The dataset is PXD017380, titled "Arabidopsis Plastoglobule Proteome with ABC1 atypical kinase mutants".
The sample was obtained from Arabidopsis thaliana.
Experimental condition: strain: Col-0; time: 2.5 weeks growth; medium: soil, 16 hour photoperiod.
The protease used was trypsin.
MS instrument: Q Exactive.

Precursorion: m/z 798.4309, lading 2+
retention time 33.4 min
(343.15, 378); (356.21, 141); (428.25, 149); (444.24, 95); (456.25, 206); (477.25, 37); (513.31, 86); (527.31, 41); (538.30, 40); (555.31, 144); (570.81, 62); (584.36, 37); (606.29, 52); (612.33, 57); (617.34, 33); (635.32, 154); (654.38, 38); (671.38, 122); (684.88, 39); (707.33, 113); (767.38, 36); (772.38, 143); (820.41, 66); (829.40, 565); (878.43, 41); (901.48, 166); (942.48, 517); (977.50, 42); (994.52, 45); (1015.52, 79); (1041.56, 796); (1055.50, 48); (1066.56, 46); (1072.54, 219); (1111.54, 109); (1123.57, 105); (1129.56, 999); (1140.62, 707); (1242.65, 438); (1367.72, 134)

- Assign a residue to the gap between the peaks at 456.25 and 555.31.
  The residue mass of valine (V) is 99.07, which matches the gap of 99.06.

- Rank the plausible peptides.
  VENIVVIGHSACGGIK, 99%

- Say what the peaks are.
  456.25 = b4; 477.25 = y5; 538.30 = b5-NH3; 555.31 = b5; 570.81 = y12++; 635.32 = y7; 654.38 = b6; 772.38 = y8; 829.40 = y9; 942.48 = y10; 1041.56 = y11; 1140.62 = y12